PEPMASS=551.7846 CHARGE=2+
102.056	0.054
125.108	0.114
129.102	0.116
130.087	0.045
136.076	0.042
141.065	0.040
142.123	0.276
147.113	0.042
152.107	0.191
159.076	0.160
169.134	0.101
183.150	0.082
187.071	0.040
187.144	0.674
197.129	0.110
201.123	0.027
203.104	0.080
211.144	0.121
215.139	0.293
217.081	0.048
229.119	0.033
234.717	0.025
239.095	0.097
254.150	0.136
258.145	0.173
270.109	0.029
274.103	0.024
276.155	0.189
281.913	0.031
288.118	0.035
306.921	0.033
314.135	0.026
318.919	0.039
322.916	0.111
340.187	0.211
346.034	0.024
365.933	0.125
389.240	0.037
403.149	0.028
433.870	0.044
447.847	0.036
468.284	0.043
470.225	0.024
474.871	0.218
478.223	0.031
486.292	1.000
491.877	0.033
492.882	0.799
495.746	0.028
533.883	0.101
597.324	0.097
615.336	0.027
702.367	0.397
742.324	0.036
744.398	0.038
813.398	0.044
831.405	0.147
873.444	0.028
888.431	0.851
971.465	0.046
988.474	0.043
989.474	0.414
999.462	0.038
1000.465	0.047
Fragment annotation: 147.113 -> y(1) +K, 276.155 -> y(2) +E, 389.240 -> y(3) +I, 486.292 -> y(4) +P, 615.336 -> y(5) +E, 702.367 -> y(6) +S, 831.405 -> y(7) +E, 888.431 -> y(8) +G, 989.474 -> y(9) +T, 215.139 -> b(2) +LT, 129.102 -> y(1)-H2O, 130.087 -> y(1)-NH3, 258.145 -> y(2)-H2O, 468.284 -> y(4)-H2O, 597.324 -> y(5)-H2O, 813.398 -> y(7)-H2O, 971.465 -> y(9)-H2O, 197.129 -> b(2)-H2O, 254.150 -> b(3)-H2O, 470.225 -> b(5)-H2O, 187.144 -> a(2), 141.065 -> int(TG-H2O), 159.076 -> int(TG), 183.150 -> int(PI-CO), 187.071 -> int(GE), 211.144 -> int(PI), 217.081 -> int(ES), 270.109 -> int(TGE-H2O), 274.103 -> int(GES), 288.118 -> int(TGE), 314.135 -> int(SEP), 340.187 -> int(EPI), 403.149 -> int(GESE), 102.056 -> immonium E
Shortlist:
#1 LTGESEPIEK	confident
Chemical formula: C47H79N11O19; Theoretical neutral mass: 1101.5554 Da; Error: -0.7 ppm; Precursor neutral mass: 1101.555 Da; Termini: one end was not made by the enzyme

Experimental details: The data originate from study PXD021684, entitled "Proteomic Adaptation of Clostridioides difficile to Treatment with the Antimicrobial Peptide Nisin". The specimen is from Clostridioides difficile 630. Experimental condition: strain: 630Δerm; genotype: wild type; material: cells; medium: brain heart infusion; treatment: none (control, before nisin); time: 0 min; extract: membrane fraction; method: Q Exactive, top10 DDA. Proteolysis was carried out with trypsin. Dissociation method: HCD.